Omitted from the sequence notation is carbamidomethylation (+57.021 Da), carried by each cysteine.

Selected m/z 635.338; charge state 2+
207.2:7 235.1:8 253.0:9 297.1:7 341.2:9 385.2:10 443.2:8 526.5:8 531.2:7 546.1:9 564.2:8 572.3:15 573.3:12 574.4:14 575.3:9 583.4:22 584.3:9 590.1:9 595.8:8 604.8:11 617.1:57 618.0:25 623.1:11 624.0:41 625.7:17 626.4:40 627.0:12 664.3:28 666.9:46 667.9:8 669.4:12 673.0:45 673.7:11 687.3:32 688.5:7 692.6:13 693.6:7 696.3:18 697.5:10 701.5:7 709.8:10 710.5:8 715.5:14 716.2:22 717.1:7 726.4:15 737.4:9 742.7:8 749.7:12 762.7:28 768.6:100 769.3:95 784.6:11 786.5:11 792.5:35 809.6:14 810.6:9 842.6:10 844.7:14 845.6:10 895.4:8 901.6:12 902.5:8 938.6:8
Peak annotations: 443.2 -> b4-H2O; 526.5 -> y8++; 574.4 -> b5; 583.4 -> y4; 584.3 -> y4 M+1; 626.4 -> precursor-H2O++; 669.4 -> b6-H2O; 696.3 -> y5; 697.5 -> y5 M+1; 792.5 -> y6-NH3; 809.6 -> y6; 810.6 -> y6 M+1; 938.6 -> y7
Match: AFLEILNMYR
Reliability: 0.99
Modified residues: none; Molecular formula: C59H92N14O15S; Share of listed intensity explained: 18%; Bonds covered: 5 of 9; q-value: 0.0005; Species: Chlamydomonas reinhardtii

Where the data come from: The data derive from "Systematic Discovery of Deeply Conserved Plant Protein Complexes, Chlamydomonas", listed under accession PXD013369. The sample was prepared from Chlamydomonas reinhardtii. Sample details: run type: fraction series; strain: UTEX 2337 (cell wall-less); material: whole cells; extract: nuclear extract (CelLytic PN kit); method: size exclusion fractionation (BioSep-SEC-s4000), Orbitrap Fusion; fraction: 27. Cleavage enzyme: trypsin. Fragments were measured at unit resolution, so match them within 0.5 m/z.